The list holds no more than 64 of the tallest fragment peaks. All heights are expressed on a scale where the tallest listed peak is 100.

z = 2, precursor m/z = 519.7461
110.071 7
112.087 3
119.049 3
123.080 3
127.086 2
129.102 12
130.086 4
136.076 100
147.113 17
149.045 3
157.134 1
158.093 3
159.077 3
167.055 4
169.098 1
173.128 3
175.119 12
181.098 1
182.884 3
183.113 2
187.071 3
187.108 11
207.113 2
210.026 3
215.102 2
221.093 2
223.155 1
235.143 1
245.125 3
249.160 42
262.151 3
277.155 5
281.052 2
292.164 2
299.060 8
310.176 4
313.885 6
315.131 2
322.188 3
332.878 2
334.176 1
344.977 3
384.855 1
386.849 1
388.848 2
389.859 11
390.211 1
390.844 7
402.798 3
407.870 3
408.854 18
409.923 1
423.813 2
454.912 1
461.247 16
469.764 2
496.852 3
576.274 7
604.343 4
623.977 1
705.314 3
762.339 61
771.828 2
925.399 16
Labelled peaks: 175.119 -> y1 +R | 262.151 -> y2 +S | 390.211 -> y3 +Q | 461.247 -> y4 +A | 576.274 -> y5 +D | 705.314 -> y6 +E | 762.339 -> y7 +G | 925.399 -> y8 +Y | 277.155 -> b2 +LY | 334.176 -> b3 +G | 158.093 -> y1-NH3 | 245.125 -> y2-NH3 | 249.160 -> a2 | 159.077 -> int(GE-CO) | 187.071 -> int(GE) | 221.093 -> int(YG) | 315.131 -> int(DAQ) | 112.087 -> R-NH3 immonium | 136.076 -> Y immonium
Match: LYGEDAQSR
Assignment confidence: almost certain, 99%
Lower-ranked matches: n/a
Modifications: none; Monoisotopic mass: 1037.4778 Da; Precursor error: -0.1 ppm; Bonds covered: 8 of 8; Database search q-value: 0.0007; Protein: Valine--tRNA ligase (valS, Q5N3J4); Taxon: Synechococcus sp.; Precursor neutral mass: 1037.478 Da

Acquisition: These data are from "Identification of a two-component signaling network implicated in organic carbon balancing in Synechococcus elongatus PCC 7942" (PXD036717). The sample under study is from Synechococcus elongatus PCC 7942 = FACHB-805. Recorded for this sample: strain: PCC 7942; material: cells; genotype: sucrose export strain (CscB-SPS); extract: streptavidin-enriched biotinylated proteins; comparison: ManS-APEX2 bait versus parent strain without fusion. Digestion protease: trypsin. The spectra were recorded on Q Exactive. Fragment m/z values are singly charged equivalents where a charge could be assigned, and as recorded otherwise.